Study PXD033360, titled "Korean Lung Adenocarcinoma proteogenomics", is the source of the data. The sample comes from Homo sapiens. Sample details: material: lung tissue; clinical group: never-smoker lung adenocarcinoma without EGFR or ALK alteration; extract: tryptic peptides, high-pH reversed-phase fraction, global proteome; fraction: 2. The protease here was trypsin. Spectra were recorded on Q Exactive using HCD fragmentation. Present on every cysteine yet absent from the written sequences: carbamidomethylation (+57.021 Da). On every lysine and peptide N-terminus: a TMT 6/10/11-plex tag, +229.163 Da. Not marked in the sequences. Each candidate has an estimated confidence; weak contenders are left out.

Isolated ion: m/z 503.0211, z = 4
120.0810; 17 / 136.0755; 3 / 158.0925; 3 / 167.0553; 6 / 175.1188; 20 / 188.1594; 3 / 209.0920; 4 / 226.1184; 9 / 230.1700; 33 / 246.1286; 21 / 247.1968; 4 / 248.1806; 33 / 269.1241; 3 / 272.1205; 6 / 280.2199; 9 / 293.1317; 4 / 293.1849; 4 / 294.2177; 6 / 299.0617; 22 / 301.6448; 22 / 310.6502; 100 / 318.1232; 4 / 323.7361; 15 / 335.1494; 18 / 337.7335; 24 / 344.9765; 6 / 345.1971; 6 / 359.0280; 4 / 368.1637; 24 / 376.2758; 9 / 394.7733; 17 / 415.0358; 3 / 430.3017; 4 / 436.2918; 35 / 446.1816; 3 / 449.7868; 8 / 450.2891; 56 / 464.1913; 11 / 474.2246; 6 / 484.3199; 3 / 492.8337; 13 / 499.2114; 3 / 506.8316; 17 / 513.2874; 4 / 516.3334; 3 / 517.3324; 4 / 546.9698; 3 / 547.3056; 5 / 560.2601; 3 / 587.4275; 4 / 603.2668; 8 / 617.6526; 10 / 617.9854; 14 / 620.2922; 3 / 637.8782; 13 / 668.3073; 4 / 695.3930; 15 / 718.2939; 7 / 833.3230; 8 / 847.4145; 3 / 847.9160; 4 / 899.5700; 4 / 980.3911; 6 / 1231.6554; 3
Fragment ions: y1 at 175.12; y2 at 335.15; y3 2+ at 246.13; y4 at 620.29; y4 2+ at 310.65; y5 2+ at 368.16; y7 2+ at 499.21; y10 2+ at 668.31; b1 at 587.43; b1 2+ at 294.22; b2 2+ at 337.73; b4 at 899.57; b4 2+ at 450.29; b5 2+ at 506.83; b7 2+ at 637.88; b8 2+ at 695.39; y1-NH3 at 158.09; y2-NH3 at 318.12; y3-NH3 at 474.22; y4-NH3 at 603.27; y4-H2O 2+ at 301.64; y5-NH3 at 718.29; y6-NH3 at 833.32; y7-NH3 at 980.39; int(PQ) at 226.12; int(ERC) at 446.18; imm F at 120.08; tag ion at 230.17
Proposed peptide: KSPQIFDDERCR (prob. 99%)
Cleavages seen: 9 of 11 | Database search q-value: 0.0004 | Protein: Unconventional myosin-Id (MYO1D, O94832) | Measured neutral mass: 2008.055 Da | Order not fixed by the main ion series: P3-Q4, F6-D7